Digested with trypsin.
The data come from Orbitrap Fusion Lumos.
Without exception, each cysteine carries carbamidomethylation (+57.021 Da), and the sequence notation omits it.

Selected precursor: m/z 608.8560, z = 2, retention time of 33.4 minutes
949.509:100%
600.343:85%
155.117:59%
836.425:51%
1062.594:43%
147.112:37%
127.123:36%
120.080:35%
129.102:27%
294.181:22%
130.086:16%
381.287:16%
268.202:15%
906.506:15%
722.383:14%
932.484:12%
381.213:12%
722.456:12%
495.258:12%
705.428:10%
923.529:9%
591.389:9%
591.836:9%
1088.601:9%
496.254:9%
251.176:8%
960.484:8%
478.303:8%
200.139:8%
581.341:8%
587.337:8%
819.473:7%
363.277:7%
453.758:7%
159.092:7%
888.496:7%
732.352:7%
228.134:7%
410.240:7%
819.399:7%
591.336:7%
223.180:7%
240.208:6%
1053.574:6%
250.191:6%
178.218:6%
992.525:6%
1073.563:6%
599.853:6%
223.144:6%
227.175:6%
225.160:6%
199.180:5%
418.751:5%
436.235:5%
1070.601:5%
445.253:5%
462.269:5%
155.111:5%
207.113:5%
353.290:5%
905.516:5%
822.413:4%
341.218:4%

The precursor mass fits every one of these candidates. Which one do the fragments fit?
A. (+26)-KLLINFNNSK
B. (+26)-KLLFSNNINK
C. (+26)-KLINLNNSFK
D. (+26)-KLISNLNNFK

C fits best. The b and y ion matches total 8 for A, 8 for B, 16 for C and 11 for D.

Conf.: 90%
Peak annotations:
y8: 949.509
precursor-NH3 2+: 600.343
b1: 155.117
y7: 836.425
y9: 1062.594
y1: 147.112
a1: 127.123
immonium F: 120.080
y1-H2O: 129.102
y2: 294.181
y1-NH3: 130.086
b3: 381.287
b2: 268.202
b8-NH3: 906.506
y6: 722.383
y8-NH3: 932.484
y3: 381.213
b6: 722.456
y4: 495.258
b6-NH3: 705.428
b8: 923.529
b5-NH3: 591.389
b2-NH3: 251.176
b4-NH3: 478.303
internal IN-CO: 200.139
b7-NH3: 819.473
b3-H2O: 363.277
b8-NH3 2+: 453.758
internal IN: 228.134
b7-NH3 2+: 410.240
y7-NH3: 819.399
a2: 240.208
b9-NH3: 1053.574
b2-H2O: 250.191
precursor-H2O 2+: 599.853
internal LI: 227.175
internal LI-CO: 199.180
b7 2+: 418.751
b9: 1070.601
b8 2+: 462.269
a3: 353.290
b8-H2O: 905.516
internal LIN: 341.218